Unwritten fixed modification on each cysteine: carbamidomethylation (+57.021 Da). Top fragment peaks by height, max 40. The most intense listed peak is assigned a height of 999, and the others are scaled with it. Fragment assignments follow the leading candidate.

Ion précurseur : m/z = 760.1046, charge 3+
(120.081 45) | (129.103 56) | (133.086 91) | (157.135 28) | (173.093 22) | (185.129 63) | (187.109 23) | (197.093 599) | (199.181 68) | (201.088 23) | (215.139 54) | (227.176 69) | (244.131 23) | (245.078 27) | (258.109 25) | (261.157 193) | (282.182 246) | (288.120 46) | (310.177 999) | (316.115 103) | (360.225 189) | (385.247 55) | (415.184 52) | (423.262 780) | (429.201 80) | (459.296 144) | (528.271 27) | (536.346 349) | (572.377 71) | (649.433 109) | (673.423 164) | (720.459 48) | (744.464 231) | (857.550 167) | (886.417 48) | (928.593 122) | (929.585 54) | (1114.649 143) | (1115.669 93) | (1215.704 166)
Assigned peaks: 261.157 y2, 360.225 y3, 459.296 y4, 572.377 y5, 673.423 y6, 744.464 y7, 857.550 y8, 928.593 y9, 1114.649 y11, 1215.704 y12, 197.093 b2, 310.177 b3, 423.262 b4, 536.346 b5, 649.433 b6, 129.103 y1-H2O, 244.131 y2-NH3, 282.182 a3, 157.135 int. IA-CO, 173.093 int. AT, 185.129 int. IA, 199.181 int. LL-CO, 201.088 int. AE, 215.139 int. TL, 227.176 int. LL, 245.078 int. ED, 258.109 int. GEA, 288.120 int. TGE, 316.115 int. AED, 385.247 int. ATLV, 415.184 int. AEDV, 429.201 int. IAED
Ranked matches: {"[Formyl]-APLLIIAEDVTGEALATLVVNK": 0.90}
PTMs: formylation on the N-terminus; Chemical formula: C103H176N24O33; Theoretical neutral mass: 2277.2832 Da; Bonds covered: 15 of 21; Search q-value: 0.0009

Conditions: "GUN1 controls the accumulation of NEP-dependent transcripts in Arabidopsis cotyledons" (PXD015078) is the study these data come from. The sample derives from Arabidopsis thaliana. Experimental condition: strain: Col-0; genotype: wild type; material: seedlings (cotyledons); treatment: none (no lincomycin); time: 6 days after sowing; extract: soluble protein fraction. Cleaved with trypsin. The data come from Q Exactive.